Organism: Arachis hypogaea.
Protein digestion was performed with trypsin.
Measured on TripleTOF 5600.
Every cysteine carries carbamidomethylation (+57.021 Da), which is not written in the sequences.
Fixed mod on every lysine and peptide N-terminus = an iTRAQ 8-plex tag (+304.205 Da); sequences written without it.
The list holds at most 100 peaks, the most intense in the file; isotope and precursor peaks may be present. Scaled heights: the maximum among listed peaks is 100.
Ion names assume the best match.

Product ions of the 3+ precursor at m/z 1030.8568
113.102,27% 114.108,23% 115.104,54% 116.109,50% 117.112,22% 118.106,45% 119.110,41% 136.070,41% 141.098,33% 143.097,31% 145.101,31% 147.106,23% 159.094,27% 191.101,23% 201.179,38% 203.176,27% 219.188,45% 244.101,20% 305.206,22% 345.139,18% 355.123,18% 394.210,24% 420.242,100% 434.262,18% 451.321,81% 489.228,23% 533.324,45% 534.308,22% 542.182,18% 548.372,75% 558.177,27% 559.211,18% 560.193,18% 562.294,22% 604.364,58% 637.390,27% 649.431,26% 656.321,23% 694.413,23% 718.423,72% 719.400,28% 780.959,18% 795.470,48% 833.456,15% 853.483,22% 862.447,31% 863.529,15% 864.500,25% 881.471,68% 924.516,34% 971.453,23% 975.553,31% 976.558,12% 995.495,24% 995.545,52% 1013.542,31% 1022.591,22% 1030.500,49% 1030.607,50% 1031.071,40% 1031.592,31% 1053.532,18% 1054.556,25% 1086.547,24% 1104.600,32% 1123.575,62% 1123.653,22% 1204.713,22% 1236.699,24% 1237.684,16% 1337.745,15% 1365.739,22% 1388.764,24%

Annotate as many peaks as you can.
y_1 +K = 451.321, y_3 +GW = 694.413, y_4 +T = 795.470, y_5 +E = 924.516, b_1 +D = 420.242, b_2 +I = 533.324, b_3 +A = 604.364, b_5 +NY = 881.471, b_7 +NQ = 1123.575, int TQD = 345.139, immonium W = 159.094, reporter = 113.102, reporter = 114.108, reporter = 115.104, reporter = 116.109, reporter = 117.112, reporter = 118.106, reporter = 119.110

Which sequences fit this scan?
1. DIANYNQLETQDEAQEETGWK [99%]

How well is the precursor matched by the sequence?
The error is +14.4 ppm, given a calculated m/z of 1030.8419.

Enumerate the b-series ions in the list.
b1, b2, b3, b5 and b7.

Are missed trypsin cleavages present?
Missed cleavages: none.